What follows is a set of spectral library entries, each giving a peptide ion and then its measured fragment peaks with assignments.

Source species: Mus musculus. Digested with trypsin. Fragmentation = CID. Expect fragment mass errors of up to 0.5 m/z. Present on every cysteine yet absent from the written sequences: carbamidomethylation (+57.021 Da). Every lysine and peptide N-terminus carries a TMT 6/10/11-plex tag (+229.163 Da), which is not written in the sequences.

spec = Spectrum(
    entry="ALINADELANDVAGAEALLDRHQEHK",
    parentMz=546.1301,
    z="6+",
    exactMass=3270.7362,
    m_z=[230.2, 321.2, 356.6, 376.2, 414.3, 451.8, 457.3, 475.3, 478.7, 480.9, 490.4, 502.1, 513.1, 514.2, 516.1, 518.1, 526.0, 527.1, 528.2, 529.2, 533.9, 535.4, 537.0, 537.7, 570.7, 578.4, 579.9, 602.1, 607.7, 612.1, 635.1, 636.4, 640.9, 642.0, 658.6, 673.1, 685.4, 687.1, 711.3, 735.0],
    ab=[32, 45, 66, 110, 83, 69, 40, 37, 66, 64, 156, 32, 53, 56, 58, 52, 30, 128, 113, 129, 43, 106, 48, 40, 52, 235, 170, 999, 66, 78, 75, 35, 252, 33, 140, 39, 107, 63, 53, 80],
    assignment=["", "", "", "y1", "b2 or b6^2", "", "", "", "", "", "", "", "y2", "", "", "", "", "b3", "", "", "", "b8^2", "", "", "", "y13^3", "", "y14^3", "", "", "", "", "", "", "", "", "b11^2", "", "", ""]
)
Match probability: 0.99

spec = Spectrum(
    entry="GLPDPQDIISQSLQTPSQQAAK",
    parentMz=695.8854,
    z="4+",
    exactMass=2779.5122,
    m_z=[376.2, 446.4, 447.1, 448.0, 476.5, 479.6, 512.2, 518.2, 530.2, 533.1, 542.1, 589.8, 594.2, 633.1, 646.2, 650.6, 660.4, 670.8, 684.0, 685.3, 686.9, 731.5, 740.5, 741.2, 749.4, 755.0, 758.3, 772.8, 773.8, 774.6, 778.6, 788.3, 792.9, 797.5, 802.1, 805.5, 842.2, 843.0, 861.2, 912.0],
    ab=[323, 75, 764, 92, 87, 406, 77, 306, 333, 251, 102, 464, 306, 95, 110, 122, 86, 81, 145, 198, 360, 94, 172, 206, 190, 342, 108, 702, 461, 122, 999, 441, 82, 76, 558, 98, 103, 84, 135, 684],
    assignment=["y1", "", "y2", "y2 iso1", "", "y7^2", "", "y3", "y8^2", "", "", "", "y9^2 or b4-H2O", "", "y4", "", "", "", "", "", "", "", "", "b12^2", "y12-H2O^2", "", "y12^2", "", "", "", "", "b13-H2O^2", "", "b13^2", "y13^2", "", "", "", "y6 or b14^2", "b15^2"]
)
Match probability: 0.99

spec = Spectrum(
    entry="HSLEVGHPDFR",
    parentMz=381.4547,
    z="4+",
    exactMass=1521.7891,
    m_z=[173.1, 213.4, 227.7, 261.3, 267.7, 270.2, 275.1, 284.2, 315.4, 321.2, 322.1, 324.6, 328.0, 330.5, 339.7, 348.8, 355.2, 364.8, 367.2, 372.5, 375.6, 377.0, 395.2, 401.2, 414.2, 426.7, 436.2, 437.1, 454.1, 469.8, 472.3, 478.8, 481.3, 486.3, 495.2, 534.1, 535.3, 578.8, 635.2, 852.2],
    ab=[41, 32, 44, 54, 859, 152, 64, 66, 65, 118, 208, 85, 38, 125, 33, 92, 91, 67, 137, 86, 53, 999, 76, 104, 130, 71, 50, 111, 83, 233, 70, 390, 186, 144, 322, 151, 96, 35, 37, 47],
    assignment=["", "", "b2^2", "", "y4^2", "", "", "b3^2", "", "", "y2", "", "", "b7^3", "", "b4^2", "", "y6^2", "b1", "", "", "precursor-H2O^4", "", "b9^3", "y7^2", "b6^2", "b2-H2O", "y3", "b2", "y8-H2O^2", "", "y8^2", "", "b7-H2O^2", "b7^2", "y4", "", "y10^2", "", ""]
)
Match probability: 0.99